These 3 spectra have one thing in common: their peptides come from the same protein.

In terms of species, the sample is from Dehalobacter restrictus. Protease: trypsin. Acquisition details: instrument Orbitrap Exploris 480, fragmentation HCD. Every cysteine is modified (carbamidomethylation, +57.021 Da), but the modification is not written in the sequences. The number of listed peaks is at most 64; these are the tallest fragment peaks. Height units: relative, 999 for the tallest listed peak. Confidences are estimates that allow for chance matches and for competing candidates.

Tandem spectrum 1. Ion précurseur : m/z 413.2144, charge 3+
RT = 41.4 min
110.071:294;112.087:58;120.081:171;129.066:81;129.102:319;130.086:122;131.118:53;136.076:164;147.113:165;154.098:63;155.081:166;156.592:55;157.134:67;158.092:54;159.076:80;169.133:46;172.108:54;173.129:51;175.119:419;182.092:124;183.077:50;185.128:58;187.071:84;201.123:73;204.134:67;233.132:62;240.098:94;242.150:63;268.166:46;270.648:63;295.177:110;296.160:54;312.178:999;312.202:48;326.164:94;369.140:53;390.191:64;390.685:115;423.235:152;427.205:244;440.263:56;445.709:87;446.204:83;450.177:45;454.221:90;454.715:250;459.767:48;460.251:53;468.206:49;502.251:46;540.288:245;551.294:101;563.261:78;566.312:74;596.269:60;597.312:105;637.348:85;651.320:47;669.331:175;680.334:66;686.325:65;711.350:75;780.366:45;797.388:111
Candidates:
1. QALQQELDHR: near certain, 99%
Peak identities: 110.071: imm(H) | 112.087: imm(R-NH3) | 156.592: y2^2 | 157.134: internal AL-CO | 158.092: y1-NH3 | 172.108: a2 | 175.119: y1 | 182.092: b2-H2O | 183.077: b2-NH3 | 185.128: internal AL | 242.150: internal LQ | 270.648: y4^2 | 295.177: b3-H2O | 296.160: b3-NH3 | 312.178: y2 | 326.164: y5-H2O^2 | 390.191: y6-H2O^2 | 390.685: y6-NH3^2 | 423.235: b4-H2O | 427.205: y3 | 454.221: y7-H2O^2 | 454.715: y7-NH3^2 | 540.288: y4 | 551.294: b5-H2O | 651.320: y5-H2O | 669.331: y5 | 680.334: b6-H2O | 780.366: y6-NH3 | 797.388: y6

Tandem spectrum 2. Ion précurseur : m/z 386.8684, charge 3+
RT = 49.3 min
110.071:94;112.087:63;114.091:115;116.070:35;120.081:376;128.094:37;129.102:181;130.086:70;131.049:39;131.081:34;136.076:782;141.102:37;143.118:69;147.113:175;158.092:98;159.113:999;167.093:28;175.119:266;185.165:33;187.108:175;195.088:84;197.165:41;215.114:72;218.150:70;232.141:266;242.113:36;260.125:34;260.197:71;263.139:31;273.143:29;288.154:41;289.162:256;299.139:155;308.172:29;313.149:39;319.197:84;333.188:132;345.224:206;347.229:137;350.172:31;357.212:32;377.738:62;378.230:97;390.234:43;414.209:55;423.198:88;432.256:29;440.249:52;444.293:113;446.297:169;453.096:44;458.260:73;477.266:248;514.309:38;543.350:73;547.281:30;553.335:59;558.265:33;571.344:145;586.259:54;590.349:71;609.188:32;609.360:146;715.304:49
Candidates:
1. GHLDYEVIGR: near certain, 99%
Peak identities: 110.071: imm(H) | 112.087: imm(R-NH3) | 136.076: imm(Y) | 158.092: y1-NH3 | 167.093: a2 | 175.119: y1 | 195.088: b2 | 215.114: y2-NH3 | 232.141: y2 | 308.172: b3 | 345.224: y3 | 423.198: b4 | 444.293: y4 | 558.265: a5 | 586.259: b5 | 715.304: b6

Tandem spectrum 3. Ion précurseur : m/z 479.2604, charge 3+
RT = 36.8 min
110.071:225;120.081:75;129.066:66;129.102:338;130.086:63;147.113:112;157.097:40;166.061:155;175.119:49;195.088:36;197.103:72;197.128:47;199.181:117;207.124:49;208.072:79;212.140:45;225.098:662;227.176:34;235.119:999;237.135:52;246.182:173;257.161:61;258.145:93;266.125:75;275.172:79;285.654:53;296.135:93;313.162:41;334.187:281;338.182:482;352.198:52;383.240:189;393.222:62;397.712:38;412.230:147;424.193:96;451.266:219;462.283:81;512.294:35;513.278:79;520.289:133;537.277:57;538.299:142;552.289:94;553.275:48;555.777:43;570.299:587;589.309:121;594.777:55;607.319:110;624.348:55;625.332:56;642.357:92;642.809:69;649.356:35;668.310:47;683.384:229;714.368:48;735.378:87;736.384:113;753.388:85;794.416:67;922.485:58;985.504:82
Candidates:
1. SHIISSQIGTHQK: near certain, 99%
Peak identities: 110.071: imm(H) | 129.102: y1-H2O | 130.086: y1-NH3 | 147.113: y1 | 197.103: a2 | 199.181: internal II-CO | 225.098: b2 | 227.176: internal II | 257.161: y2-H2O | 258.145: y2-NH3 | 266.125: internal HQ | 275.172: y2 | 285.654: y5^2 | 296.135: internal GTH | 338.182: b3 | 397.712: y7-NH3^2 | 412.230: y3 | 424.193: internal GTHQ | 451.266: b4 | 513.278: y4 | 520.289: b5-H2O | 538.299: b5 | 552.289: y5-H2O | 553.275: y5-NH3 | 570.299: y5 | 607.319: b6-H2O | 625.332: b6 | 683.384: y6 | 735.378: b7-H2O | 753.388: b7 | 794.416: y7-NH3 | 985.504: y9

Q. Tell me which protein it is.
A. tRNA N6-adenosine threonylcarbamoyltransferase (tsaD, A0A857DLM0).

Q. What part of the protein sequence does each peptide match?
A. SHIISSQIGTHQK (32-44), GHLDYEVIGR (153-162), QALQQELDHR (285-294).

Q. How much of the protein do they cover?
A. 33 of 339 amino acid residues (10%).